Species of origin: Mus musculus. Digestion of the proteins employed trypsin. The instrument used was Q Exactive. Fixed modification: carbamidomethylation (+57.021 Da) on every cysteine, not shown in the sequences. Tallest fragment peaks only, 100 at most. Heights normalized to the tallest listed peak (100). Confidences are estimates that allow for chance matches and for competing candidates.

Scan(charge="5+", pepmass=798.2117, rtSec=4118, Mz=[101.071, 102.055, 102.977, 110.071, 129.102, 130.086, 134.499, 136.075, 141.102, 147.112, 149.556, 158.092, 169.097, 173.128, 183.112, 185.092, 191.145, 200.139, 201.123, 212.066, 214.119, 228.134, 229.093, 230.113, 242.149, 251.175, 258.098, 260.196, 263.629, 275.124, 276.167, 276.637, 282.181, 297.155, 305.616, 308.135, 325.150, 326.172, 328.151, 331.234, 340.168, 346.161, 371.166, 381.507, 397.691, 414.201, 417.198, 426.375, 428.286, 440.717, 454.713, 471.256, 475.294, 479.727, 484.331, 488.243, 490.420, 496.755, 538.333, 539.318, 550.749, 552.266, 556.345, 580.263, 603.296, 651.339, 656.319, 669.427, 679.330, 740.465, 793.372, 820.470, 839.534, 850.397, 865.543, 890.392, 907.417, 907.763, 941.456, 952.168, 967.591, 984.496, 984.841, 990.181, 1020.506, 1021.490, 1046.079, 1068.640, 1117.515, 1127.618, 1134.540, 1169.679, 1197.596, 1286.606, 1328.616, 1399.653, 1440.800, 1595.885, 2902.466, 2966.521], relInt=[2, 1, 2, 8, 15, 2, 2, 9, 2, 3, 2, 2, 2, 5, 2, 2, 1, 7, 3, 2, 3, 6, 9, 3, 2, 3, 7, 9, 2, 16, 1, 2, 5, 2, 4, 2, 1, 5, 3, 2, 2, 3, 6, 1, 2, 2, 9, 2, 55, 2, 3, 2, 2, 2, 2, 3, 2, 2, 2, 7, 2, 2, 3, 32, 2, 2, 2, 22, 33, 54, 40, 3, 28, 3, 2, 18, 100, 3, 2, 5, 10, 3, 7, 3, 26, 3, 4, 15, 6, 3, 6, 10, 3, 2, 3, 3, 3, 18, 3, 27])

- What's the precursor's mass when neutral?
  Multiplying (m/z − 1.00728) by 5 gives a neutral mass of 3986.022 Da.

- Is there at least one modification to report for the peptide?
  Yes, acetylation on K15.

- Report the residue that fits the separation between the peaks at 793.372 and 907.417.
  The gap equals 114.045 and corresponds to asparagine (N), which has a residue mass of 114.043.

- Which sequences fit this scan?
  HHAAYVNNLNATEEK[+42.0106]YHEALAKGDVTTQVALQPALK
Est. probability: 0.90
Not ruled out: HHAAYVNNLNATEEKYHEALAK[+42.0106]GDVTTQVALQPALK, 0.10
The site of the modification is ambiguous.

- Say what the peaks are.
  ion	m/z
immonium Q	101.071
immonium E	102.055
immonium H	110.071
y1-H2O	129.102
y1-NH3	130.086
immonium Y	136.075
int PA-CO	141.102
y1	147.112
int PA	169.097
int VT-CO	173.128
int VT-H2O	183.112
int AK	200.139
int VT	201.123
int VN	214.119
int NL	228.134
int NN	229.093
int TQ	230.113
int LQ	242.149
y2	260.196
b2	275.124
int PAL	282.181
int QPA	297.155
b3-H2O	328.151
y3	331.234
b6(2+)	340.168
b3	346.161
b4	417.198
y4	428.286
y5-NH3	539.318
a5	552.266
y5	556.345
b5	580.263
b11(2+)	603.296
a6	651.339
y6	669.427
b6	679.330
y7	740.465
b7	793.372
y16(2+)	820.470
y8	839.534
b8-NH3	890.392
b8	907.417
y9	967.591
b9	1020.506
y10	1068.640
b10-NH3	1117.515
b10	1134.540
y11	1169.679
y14	1440.800